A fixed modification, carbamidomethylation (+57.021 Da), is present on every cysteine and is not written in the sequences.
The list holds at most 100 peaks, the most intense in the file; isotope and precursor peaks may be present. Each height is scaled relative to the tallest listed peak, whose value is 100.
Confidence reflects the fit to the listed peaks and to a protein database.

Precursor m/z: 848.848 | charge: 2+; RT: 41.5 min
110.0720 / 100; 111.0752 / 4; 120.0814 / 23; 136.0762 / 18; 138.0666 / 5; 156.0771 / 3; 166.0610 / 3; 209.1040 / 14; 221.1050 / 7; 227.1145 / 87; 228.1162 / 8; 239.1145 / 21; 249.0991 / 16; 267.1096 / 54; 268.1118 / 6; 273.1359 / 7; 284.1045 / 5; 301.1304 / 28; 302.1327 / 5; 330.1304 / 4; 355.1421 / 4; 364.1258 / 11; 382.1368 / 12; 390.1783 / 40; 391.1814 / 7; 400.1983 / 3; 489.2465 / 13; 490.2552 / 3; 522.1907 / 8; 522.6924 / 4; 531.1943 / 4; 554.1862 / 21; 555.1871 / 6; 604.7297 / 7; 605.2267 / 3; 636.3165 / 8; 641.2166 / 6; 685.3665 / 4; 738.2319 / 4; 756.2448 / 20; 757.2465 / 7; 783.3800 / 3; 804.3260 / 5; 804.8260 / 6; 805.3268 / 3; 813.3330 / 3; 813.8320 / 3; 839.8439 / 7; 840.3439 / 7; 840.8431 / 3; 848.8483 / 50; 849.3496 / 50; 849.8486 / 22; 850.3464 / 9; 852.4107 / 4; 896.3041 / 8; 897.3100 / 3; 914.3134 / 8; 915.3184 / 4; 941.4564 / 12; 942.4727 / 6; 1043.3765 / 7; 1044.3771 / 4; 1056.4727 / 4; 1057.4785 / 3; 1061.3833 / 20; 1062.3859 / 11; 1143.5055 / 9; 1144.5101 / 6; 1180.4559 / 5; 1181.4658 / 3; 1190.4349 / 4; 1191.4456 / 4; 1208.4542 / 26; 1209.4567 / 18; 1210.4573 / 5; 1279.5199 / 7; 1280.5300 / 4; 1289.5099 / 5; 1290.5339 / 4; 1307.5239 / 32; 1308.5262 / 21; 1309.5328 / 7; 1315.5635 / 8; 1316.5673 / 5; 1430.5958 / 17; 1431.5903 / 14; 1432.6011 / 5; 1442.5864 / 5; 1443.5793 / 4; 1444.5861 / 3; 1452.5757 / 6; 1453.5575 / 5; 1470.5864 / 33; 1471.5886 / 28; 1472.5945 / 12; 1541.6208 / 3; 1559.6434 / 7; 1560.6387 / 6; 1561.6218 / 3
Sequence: HEDGDSN[Deamidated]GTFFVYHA
Chance of being right: 0.99
Modifications: deamidation on N7; Chemical formula: C75H97N19O27; Monoisotopic mass: 1695.6801 Da; Explained intensity: 95%; Taxon: Homo sapiens; Residues the ladder does not order: G4-D5, G8-T9
Annotation:
* 110.0720 = H immonium
* 111.0752 = H immonium M+1
* 120.0814 = F immonium
* 136.0762 = Y immonium
* 209.1040 = y2-H2O
* 227.1145 = y2
* 228.1162 = y2 M+1
* 239.1145 = a2
* 249.0991 = b2-H2O
* 267.1096 = b2
* 268.1118 = b2 M+1
* 273.1359 = int. YH-CO
* 301.1304 = int. YH
* 302.1327 = int. YH M+1
* 364.1258 = b3-H2O
* 382.1368 = b3
* 390.1783 = y3
* 391.1814 = y3 M+1
* 400.1983 = int. VYH
* 489.2465 = y4
* 522.1907 = b10-H2O 2+
* 522.6924 = b10-H2O 2+ M+1
* 531.1943 = b10 2+
* 554.1862 = b5
* 555.1871 = b5 M+1
* 604.7297 = b11 2+
* 605.2267 = b11 2+ M+1
* 636.3165 = y5
* 641.2166 = b6
* 738.2319 = b7-H2O
* 756.2448 = b7
* 757.2465 = b7 M+1
* 783.3800 = y6
* 804.3260 = b14 2+
* 804.8260 = b14 2+ M+1
* 805.3268 = b14 2+ M+2
* 839.8439 = precursor-H2O 2+
* 840.3439 = precursor-H2O 2+ M+1
* 840.8431 = precursor-H2O 2+ M+2
* 848.8483 = precursor 2+
* 849.3496 = precursor 2+ M+1
* 849.8486 = precursor 2+ M+2
* 850.3464 = precursor 2+ M+3
* 896.3041 = b9-H2O
* 897.3100 = b9-H2O M+1
* 914.3134 = b9
* 915.3184 = b9 M+1
* 941.4564 = y8
* 1043.3765 = b10-H2O
* 1044.3771 = b10-H2O M+1
* 1056.4727 = y9
* 1057.4785 = y9 M+1
* 1061.3833 = b10
* 1062.3859 = b10 M+1
* 1143.5055 = y10
* 1144.5101 = y10 M+1
* 1180.4559 = a11
* 1181.4658 = a11 M+1
* 1190.4349 = b11-H2O
* 1191.4456 = b11-H2O M+1
* 1208.4542 = b11
* 1209.4567 = b11 M+1
* 1210.4573 = b11 M+2
* 1279.5199 = a12
* 1280.5300 = a12 M+1
* 1289.5099 = b12-H2O
* 1307.5239 = b12
* 1308.5262 = b12 M+1
* 1309.5328 = b12 M+2
* 1315.5635 = y12
* 1316.5673 = y12 M+1
* 1430.5958 = y13
* 1431.5903 = y13 M+1
* 1432.6011 = y13 M+2
* 1442.5864 = a13
* 1443.5793 = a13 M+1
* 1444.5861 = a13 M+2
* 1452.5757 = b13-H2O
* 1453.5575 = b13-NH3
* 1470.5864 = b13
* 1471.5886 = b13 M+1
* 1472.5945 = b13 M+2
* 1541.6208 = y14-H2O
* 1559.6434 = y14
* 1560.6387 = y14 M+1

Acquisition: Biological source: Homo sapiens. The data were collected using HCD fragmentation.